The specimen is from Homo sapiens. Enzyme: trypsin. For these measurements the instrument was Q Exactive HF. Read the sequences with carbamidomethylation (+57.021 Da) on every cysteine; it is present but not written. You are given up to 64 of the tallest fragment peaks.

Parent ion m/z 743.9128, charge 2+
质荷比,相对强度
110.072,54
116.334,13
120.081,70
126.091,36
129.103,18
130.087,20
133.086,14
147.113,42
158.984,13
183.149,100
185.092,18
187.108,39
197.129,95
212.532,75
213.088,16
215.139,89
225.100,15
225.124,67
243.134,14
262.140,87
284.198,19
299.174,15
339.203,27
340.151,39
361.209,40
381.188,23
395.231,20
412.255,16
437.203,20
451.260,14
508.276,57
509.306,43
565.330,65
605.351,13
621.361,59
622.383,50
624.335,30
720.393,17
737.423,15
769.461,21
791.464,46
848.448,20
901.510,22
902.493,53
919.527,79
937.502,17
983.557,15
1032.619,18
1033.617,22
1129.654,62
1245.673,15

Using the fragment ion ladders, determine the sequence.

The precursor ion (m/z 743.9128, charge 2+) has a neutral mass of 1485.811 Da.

With water plus a proton (19.018) as the starting point, the y ladder from the C-terminus reads:
y1 147.113: +128.095 = K
y2 262.140: +115.027 = D
y3 361.209: +99.069 = V
y4 508.276: +147.067 = F
y5 621.361: +113.085 = L/I
y? 791.464: +170.103 = a gap that could be A + V, or G + L/I
y? 919.527: +128.063 = Q
y? 1032.619: +113.092 = L/I
y? 1129.654: +97.035 = P
Intact peptide (MH+) less the final y ion: 357.16 = residues not identified by this step

Putting the steps together: {357.16}PLQ{170.103}LFVDK. This is not a full sequence. L is written for L/I.

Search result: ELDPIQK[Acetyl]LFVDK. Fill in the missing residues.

The gap of 357.16 is ELD, calculated 357.154.
The gap of 170.103 is K[Acetyl], calculated 170.106.
Whole peptide: calculated 1485.808 Da, measured 1485.811.

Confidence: 99%
Fragment assignments:
| m/z | ion |
|---|---|
| 120.081 | immonium F |
| 126.091 | immonium K(ac)-NH3 |
| 129.103 | y1-H2O |
| 130.087 | y1-NH3 |
| 147.113 | y1 |
| 185.092 | internal DP-CO |
| 213.088 | internal DP |
| 215.139 | a2 |
| 225.124 | b2-H2O |
| 243.134 | b2 |
| 262.140 | y2 |
| 284.198 | internal K[Acetyl]L |
| 299.174 | internal QK[Acetyl] |
| 339.203 | internal PIQ |
| 340.151 | b3-H2O |
| 361.209 | y3 |
| 412.255 | internal IQK[Acetyl] |
| 437.203 | b4-H2O |
| 451.260 | y7-H2O^2 |
| 508.276 | y4 |
| 509.306 | internal PIQK[Acetyl] |
| 565.330 | y9^2 |
| 621.361 | y5 |
| 769.461 | internal PIQK[Acetyl]LF |
| 791.464 | y6 |
| 848.448 | b7-H2O |
| 901.510 | y7-H2O |
| 902.493 | y7-NH3 |
| 919.527 | y7 |
| 1032.619 | y8 |
| 1033.617 | y8+i |
| 1129.654 | y9 |